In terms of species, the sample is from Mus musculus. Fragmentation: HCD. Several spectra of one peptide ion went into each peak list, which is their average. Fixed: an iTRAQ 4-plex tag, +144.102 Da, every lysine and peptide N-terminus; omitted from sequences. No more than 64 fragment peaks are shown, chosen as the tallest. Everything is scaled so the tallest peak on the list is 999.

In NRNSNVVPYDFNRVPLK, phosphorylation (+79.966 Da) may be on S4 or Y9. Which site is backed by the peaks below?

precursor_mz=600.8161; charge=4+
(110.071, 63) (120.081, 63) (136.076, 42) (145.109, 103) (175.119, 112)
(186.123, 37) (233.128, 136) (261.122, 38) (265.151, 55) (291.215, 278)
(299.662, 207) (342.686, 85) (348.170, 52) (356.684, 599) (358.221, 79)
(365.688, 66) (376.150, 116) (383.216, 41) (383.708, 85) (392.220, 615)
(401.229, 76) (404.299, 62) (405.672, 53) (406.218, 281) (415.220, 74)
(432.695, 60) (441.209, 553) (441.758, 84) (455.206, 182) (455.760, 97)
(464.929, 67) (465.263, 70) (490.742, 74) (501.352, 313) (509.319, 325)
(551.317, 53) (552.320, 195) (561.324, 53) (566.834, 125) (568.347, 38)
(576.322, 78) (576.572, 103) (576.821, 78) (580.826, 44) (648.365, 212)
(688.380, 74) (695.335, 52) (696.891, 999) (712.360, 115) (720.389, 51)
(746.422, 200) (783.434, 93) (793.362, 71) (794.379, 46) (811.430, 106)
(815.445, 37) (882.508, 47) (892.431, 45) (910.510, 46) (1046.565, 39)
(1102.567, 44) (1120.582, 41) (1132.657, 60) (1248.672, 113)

Site: S4. Peptide: NRNS[Phospho]NVVPYDFNRVPLK. y9++ at 648.365, y10++ at 696.891 and y11++ at 746.422 can be matched with the modification on S4, but not with it on Y9.

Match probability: 99%
Fragment ions:
ion	m/z
immonium F	120.08
immonium Y	136.08
tag ion	145.11
int PY-CO	233.13
int PY	261.12
b3++	265.15
y1	291.22
b4-H3PO4++	299.66
b5-H3PO4++	356.68
int PYD	376.15
y2	404.30
b5++	405.67
b6-H3PO4++	406.22
b6++	455.21
y10+++	464.93
y10+++ iso1	465.26
y3	501.35
y7++	509.32
y8++	566.83
prec-H3PO4++++	576.32
prec-H3PO4++++ iso1	576.57
prec-H3PO4++++ iso2	576.82
y9++	648.37
y10-NH3++	688.38
y10++	696.89
b5-H3PO4	712.36
y11++	746.42
int PYDFNR	793.36
int PYDFNR iso1	794.38
b6-H3PO4	811.43
y8	1132.66